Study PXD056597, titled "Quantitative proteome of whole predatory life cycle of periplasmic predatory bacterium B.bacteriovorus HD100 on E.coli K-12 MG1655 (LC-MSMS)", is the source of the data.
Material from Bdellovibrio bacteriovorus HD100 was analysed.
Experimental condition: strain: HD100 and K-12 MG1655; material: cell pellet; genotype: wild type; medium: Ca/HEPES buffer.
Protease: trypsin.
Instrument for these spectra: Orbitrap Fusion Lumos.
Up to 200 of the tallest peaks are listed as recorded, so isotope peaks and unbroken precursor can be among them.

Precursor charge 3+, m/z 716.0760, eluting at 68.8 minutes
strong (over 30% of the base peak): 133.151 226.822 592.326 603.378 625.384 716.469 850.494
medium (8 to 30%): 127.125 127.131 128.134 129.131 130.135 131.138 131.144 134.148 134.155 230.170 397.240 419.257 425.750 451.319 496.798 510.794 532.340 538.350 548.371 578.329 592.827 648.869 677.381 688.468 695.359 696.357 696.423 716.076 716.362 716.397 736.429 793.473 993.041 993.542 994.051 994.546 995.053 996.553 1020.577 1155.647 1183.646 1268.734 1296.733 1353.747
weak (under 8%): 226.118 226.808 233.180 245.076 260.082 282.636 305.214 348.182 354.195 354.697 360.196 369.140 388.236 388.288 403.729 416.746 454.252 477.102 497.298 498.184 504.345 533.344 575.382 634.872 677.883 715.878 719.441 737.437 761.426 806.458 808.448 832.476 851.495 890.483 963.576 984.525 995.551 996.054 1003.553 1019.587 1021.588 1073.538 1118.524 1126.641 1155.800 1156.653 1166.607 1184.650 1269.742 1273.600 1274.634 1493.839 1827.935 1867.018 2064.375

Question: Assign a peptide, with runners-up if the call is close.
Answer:
- (tmtpro)-MRDVTLYIGPASSK(tmtpro)	99%

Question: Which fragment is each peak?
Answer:
592.33: b7(2+)
625.38: y3
850.49: y6
133.15: reporter ion
134.15: reporter ion
677.38: b9(2+)
134.16: reporter ion
130.14: reporter ion
510.79: b6(2+)
131.14: reporter ion
131.14: reporter ion
1183.65: b7
128.13: reporter ion
716.08: parent(3+)
538.35: y2
127.13: reporter ion
127.13: reporter ion
793.47: y5
1268.73: a8
451.32: y1
129.13: reporter ion
648.87: b8(2+)
592.83: b7(2+) 13C
1155.65: a7
696.42: y4
1353.75: b9
1020.58: b6
397.24: y5(2+)
1296.73: b8
425.75: y6(2+)
677.88: b9(2+) 13C
305.21: cleaved tag
963.58: y7
761.43: b11(2+)
1184.65: b7 13C
354.20: b3(2+)
454.25: b5(2+)
1269.74: a8 13C
226.12: internal-GPA
851.50: y6 13C
1021.59: b6 13C
416.75: y6-18(2+)
1156.65: a7 13C
1166.61: b7-17
1003.55: b6-17
1126.64: y8
354.70: b3(2+) 13C
403.73: b4(2+)
832.48: y6-18
806.46: b4
388.24: y5-18(2+)

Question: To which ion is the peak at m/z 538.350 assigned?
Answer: The signal at m/z 538.350 corresponds to y2, namely the last 2 residues (SK), charge 1+.

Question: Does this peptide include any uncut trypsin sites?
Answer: n = 1; after R2.

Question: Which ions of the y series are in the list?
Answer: y1, y2, y3, y4, y5, y6, y7 and y8.